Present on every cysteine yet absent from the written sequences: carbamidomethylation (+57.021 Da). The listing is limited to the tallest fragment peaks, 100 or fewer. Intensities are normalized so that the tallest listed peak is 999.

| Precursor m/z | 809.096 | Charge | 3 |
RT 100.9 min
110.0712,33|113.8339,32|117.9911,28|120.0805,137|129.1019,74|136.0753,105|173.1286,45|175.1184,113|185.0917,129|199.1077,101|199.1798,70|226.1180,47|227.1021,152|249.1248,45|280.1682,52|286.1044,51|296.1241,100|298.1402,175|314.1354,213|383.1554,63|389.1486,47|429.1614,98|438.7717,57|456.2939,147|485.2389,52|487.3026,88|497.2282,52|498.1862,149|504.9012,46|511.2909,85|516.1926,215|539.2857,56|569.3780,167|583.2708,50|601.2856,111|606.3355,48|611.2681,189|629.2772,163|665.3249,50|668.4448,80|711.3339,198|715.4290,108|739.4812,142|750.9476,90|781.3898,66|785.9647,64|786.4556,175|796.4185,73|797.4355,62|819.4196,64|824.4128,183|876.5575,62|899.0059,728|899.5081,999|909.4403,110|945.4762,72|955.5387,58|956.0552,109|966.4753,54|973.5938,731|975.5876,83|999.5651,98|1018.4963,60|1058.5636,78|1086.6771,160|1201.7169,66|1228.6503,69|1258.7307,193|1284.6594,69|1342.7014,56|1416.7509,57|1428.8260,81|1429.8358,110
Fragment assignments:
y1	175.12
y4	456.29
y5	569.38
y6	668.44
y7	739.48
y8 2+	438.77
y9	973.59
y9 2+	487.30
y10	1086.68
y11	1201.72
y12	1258.73
y14	1428.83
y16 2+	785.96
y18 2+	899.01
y19 2+	955.54
b3	314.14
b4	429.16
b5	516.19
b6	629.28
b3-H2O	296.12
b5-H2O	498.19
b6-H2O	611.27
a2	185.09
a6	601.29
int(PT)	199.11
int(PE)	227.10
int(PEA)	298.14
int(PEAAGL)	539.29
imm(H)	110.07
y18 2+ isotope	899.51
y14 isotope	1429.84
Proposed peptide: DPTDSLPEAAGLGDIPHAVLPLAR
Reliability: firm
Molecular formula: C107H173N29O35
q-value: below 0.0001
Organism: Toxoplasma gondii
Measured neutral mass: 2424.266 Da
Order taken from the database: D1-T3, P7-E8, G11-L12, P21-A23

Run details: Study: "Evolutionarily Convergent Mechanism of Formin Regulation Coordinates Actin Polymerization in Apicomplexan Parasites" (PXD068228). The sample was prepared from Toxoplasma gondii ME49. The sample: strain: ME49; extract: in-gel tryptic digest. The protease here was trypsin. What were the spectra measured on? Orbitrap Eclipse.